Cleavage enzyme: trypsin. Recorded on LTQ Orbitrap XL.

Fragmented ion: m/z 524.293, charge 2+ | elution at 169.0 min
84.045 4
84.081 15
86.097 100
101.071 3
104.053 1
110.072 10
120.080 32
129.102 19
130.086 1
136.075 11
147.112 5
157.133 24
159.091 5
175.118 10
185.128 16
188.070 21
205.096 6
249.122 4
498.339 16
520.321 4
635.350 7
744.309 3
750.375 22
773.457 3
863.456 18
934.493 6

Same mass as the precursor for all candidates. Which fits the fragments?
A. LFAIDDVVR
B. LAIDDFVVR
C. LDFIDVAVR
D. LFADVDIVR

B, that is, LAIDDFVVR.

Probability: 99%
Assigned peaks:
ion	m/z
imm. L/I	86.097
imm. F	120.080
a2	157.133
y1	175.118
b2	185.128
y4	520.321
y5	635.350
y6	750.375
y7	863.456
y8	934.493